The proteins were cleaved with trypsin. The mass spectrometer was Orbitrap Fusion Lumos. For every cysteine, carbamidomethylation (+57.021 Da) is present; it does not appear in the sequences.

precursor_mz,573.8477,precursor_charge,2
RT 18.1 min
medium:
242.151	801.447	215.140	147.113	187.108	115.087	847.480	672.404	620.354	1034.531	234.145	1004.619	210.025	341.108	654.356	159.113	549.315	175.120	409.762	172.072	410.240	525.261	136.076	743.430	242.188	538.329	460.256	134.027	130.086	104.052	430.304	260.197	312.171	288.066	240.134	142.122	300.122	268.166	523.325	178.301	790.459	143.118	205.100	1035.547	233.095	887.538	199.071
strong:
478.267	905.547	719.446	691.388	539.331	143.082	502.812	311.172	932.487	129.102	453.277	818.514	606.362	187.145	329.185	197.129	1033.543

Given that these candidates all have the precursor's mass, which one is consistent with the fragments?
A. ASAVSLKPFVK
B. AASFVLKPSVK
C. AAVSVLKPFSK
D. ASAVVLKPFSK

Answer: C
Looking at matched b and y ions, we get 5 for A, 5 for B, 15 for C and 9 for D.

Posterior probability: 99%
Fragment matches: a2 (115.087), y1-H2O (129.102), y1-NH3 (130.086), b2 (143.082), y1 (147.113), int VS-CO (159.113), int VS (187.108), y2 (234.145), b3 (242.151), int LK (242.188), b4-H2O (311.172), b4 (329.185), y7²⁺ (409.762), b5-H2O (410.240), y8²⁺ (453.277), y4-H2O (460.256), y4 (478.267), y9²⁺ (502.812), b6-H2O (523.325), y10²⁺ (538.329), y5 (606.362), y6 (719.446), y7 (818.514), y8-H2O (887.538), y8 (905.547), y9 (1004.619)
Apparently also in the isolation window: ITMENQGILK (2+), giving b2 (215.140), y2 (260.197), y4 (430.304), y6 (672.404), y7 (801.447), y8 (932.487), y9 (1033.543)